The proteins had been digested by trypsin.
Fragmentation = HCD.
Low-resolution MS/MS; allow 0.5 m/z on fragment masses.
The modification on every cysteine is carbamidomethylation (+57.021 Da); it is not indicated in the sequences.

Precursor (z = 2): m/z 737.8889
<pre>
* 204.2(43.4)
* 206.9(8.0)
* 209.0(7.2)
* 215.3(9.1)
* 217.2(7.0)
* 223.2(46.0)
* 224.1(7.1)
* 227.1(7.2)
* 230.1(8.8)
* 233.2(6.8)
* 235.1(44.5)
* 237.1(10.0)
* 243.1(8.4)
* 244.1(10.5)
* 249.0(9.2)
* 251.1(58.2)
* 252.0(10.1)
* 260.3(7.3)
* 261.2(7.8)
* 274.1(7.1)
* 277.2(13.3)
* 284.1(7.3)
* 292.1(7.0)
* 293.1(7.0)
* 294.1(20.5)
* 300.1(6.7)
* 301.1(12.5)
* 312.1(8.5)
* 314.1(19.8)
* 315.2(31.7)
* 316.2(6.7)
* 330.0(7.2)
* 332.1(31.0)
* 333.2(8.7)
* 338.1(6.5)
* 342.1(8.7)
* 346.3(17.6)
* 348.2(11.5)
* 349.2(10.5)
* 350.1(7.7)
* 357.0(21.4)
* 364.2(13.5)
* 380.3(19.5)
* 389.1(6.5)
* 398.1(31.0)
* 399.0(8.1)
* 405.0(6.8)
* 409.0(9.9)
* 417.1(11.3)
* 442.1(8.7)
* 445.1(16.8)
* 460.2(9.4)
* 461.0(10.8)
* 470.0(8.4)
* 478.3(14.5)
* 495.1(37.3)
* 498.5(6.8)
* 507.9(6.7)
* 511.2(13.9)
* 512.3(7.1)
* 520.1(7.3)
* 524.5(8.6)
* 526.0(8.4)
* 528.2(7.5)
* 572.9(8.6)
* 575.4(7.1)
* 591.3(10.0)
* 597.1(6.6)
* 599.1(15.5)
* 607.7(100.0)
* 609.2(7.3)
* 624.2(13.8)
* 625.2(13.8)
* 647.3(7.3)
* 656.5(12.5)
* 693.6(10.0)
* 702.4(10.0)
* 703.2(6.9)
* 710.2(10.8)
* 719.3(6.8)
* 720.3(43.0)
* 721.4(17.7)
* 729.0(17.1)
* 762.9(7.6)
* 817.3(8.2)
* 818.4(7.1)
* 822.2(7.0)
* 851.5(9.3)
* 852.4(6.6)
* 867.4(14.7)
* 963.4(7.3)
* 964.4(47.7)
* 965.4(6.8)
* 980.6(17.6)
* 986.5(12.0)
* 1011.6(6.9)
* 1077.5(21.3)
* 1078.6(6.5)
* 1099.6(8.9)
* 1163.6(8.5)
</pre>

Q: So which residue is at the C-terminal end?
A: Lysine (K)

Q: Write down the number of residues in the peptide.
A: 12 residues in total.

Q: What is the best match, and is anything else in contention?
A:
1) YPHLLNELYQGK [99%]

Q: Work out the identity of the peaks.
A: {"204.2": "y2", "233.2": "a2", "243.1": "b2-H2O", "261.2": "b2", "314.1": "y3-H2O", "315.2": "y3-NH3", "332.1": "y3", "398.1": "b3", "399.0": "b3 iso1", "495.1": "y4", "511.2": "b4", "607.7": "y10 2+", "624.2": "b5", "656.5": "y11 2+", "719.3": "y6-H2O", "720.3": "b6-H2O or y6-NH3", "729.0": "p-H2O 2+", "851.5": "y7", "852.4": "y7 iso1", "867.4": "b7", "963.4": "b8-NH3", "964.4": "y8", "965.4": "y8 iso1", "980.6": "b8", "1077.5": "y9", "1078.6": "y9 iso1"}